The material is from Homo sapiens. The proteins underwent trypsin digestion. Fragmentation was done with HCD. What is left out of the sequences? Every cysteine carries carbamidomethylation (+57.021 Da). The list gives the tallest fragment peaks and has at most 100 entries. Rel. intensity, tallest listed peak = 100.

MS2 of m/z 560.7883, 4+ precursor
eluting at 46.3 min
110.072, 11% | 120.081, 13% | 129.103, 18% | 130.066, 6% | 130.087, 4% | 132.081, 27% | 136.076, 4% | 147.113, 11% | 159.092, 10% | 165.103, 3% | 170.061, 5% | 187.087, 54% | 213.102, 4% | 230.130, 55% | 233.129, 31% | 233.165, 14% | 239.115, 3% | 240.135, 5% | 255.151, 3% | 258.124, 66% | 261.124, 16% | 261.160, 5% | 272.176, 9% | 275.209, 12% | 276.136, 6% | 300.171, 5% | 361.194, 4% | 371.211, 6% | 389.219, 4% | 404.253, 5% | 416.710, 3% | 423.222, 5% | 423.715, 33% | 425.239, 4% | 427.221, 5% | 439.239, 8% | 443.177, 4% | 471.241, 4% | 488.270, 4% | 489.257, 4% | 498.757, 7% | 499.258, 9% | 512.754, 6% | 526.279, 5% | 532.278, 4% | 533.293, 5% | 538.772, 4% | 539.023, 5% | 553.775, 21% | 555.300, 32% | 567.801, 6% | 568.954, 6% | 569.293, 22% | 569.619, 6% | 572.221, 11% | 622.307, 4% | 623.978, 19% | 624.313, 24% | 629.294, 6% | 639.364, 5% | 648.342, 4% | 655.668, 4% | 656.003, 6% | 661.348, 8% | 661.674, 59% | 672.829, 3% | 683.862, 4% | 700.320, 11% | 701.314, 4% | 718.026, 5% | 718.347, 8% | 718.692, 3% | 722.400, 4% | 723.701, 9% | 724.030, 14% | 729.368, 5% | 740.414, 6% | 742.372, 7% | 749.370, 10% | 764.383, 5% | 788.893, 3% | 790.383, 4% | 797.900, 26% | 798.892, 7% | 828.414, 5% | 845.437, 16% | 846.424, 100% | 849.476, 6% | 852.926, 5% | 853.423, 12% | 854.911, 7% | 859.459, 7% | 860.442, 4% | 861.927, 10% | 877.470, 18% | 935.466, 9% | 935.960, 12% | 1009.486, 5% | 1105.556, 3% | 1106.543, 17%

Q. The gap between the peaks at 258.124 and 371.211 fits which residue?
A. They sit 113.087 apart, and that matches leucine or isoleucine (L/I) (residue mass 113.084).

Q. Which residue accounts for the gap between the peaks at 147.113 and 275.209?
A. The spacing of 128.096 matches lysine (K), whose residue mass is 128.095.

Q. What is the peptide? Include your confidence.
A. AWLFQHLTHPYPSEEQ[Deamidated]KK, probability 0.90

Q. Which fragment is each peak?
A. {"846.424": "y7+", "258.124": "b2+", "661.674": "y16+++", "230.130": "a2+", "423.715": "y7++", "233.129": "int PY-CO", "797.900": "y13++", "624.313": "y15+++ isotope", "553.775": "y9++", "623.978": "y15+++", "129.103": "y1-H2O+", "1106.543": "y9+", "261.124": "int PY", "233.165": "int LF-CO", "724.030": "y17+++ isotope", "120.081": "imm(F)", "275.209": "y2+", "935.960": "y15++ isotope", "853.423": "y14-NH3++", "147.113": "y1+", "700.320": "int PSEEQ[Deamidated]K", "572.221": "int PSEEQ[Deamidated]", "110.072": "imm(H)", "861.927": "y14++", "159.092": "imm(W)", "749.370": "y6+", "935.466": "y15++", "272.176": "int WL-CO", "723.701": "y17+++", "371.211": "b3+", "276.136": "int FQ", "567.801": "b9++", "828.414": "y7-H2O+", "729.368": "y12++", "261.160": "int LF", "404.253": "y3+", "1009.486": "y8+", "526.279": "int LFQH", "852.926": "y14-H2O++", "300.171": "int WL", "533.293": "y4+", "130.087": "y1-NH3+", "443.177": "int PSEE", "389.219": "int LFQ", "489.257": "int HLTH", "136.076": "imm(Y)", "622.307": "y10++", "788.893": "y13-H2O++", "239.115": "int TH", "672.829": "y11++"}

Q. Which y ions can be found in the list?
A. y1, y2, y3, y4, y6, y7, y8, y9, y10, y11, y12, y13, y14, y15, y16 and y17.

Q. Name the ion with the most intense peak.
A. It is y7+ at m/z 846.424: the last 7 residues (PSEEQKK), charge 1+.

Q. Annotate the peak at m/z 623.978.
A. The ion y15+++ accounts for m/z 623.978: the last 15 residues (FQHLTHPYPSEEQKK), charge 3+.

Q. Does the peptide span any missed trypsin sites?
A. Cleavage was missed after K17, for a total of 1.